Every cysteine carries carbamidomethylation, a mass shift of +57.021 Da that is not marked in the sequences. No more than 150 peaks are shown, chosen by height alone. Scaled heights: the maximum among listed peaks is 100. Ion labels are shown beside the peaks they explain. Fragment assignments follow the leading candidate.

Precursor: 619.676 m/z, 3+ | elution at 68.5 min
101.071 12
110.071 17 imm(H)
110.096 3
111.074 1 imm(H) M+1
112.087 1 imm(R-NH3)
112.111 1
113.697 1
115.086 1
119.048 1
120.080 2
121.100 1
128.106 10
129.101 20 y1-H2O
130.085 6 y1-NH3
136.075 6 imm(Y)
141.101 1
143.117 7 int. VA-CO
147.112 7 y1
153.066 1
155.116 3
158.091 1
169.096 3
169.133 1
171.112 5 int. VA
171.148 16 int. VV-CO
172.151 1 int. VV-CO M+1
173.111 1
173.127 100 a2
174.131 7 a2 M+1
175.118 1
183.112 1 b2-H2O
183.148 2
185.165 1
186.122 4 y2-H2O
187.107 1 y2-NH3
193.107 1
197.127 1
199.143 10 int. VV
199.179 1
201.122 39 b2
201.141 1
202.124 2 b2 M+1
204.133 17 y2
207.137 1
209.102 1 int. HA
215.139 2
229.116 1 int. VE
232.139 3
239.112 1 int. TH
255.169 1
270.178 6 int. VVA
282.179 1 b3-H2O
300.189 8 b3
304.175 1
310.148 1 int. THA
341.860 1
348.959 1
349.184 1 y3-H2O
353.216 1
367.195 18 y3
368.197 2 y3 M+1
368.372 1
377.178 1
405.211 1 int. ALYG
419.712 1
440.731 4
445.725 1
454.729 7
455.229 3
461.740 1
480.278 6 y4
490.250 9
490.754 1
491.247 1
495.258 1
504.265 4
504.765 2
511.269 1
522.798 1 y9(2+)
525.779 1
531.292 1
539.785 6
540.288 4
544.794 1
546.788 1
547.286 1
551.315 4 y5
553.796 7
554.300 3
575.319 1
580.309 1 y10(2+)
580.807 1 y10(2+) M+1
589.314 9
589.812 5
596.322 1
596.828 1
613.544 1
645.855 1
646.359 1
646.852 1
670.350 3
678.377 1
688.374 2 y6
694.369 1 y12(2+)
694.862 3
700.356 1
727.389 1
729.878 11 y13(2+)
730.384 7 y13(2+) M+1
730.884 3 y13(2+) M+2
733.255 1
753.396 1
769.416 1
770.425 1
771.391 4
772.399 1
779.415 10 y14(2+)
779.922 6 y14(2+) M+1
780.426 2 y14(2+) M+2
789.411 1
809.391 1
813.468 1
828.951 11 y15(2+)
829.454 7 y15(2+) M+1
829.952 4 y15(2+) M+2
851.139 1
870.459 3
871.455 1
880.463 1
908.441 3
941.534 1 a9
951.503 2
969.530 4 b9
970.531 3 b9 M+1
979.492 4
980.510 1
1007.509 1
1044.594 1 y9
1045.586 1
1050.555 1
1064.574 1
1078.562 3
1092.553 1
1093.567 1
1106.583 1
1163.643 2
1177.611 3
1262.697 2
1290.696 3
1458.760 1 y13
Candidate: TVVVAVEDRVTHALYGK (99%)
Mods: none | Share of listed intensity explained: 67% | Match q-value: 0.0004 | Neutral mass: 1856.006 Da

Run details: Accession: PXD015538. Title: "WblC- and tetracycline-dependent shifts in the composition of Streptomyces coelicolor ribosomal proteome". The biological material was derived from Streptomyces coelicolor A3(2). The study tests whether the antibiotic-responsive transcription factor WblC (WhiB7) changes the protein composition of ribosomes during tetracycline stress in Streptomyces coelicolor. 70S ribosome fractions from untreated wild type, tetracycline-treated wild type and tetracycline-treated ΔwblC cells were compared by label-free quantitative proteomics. Sample details: strain: A3(2); material: 70S ribosome fraction; genotype: wblC deletion mutant; treatment: tetracycline; dose: 0.25 µg/ml; time: 2 h. The enzyme used for digestion was trypsin. Fragmentation: HCD; instrument: Q Exactive.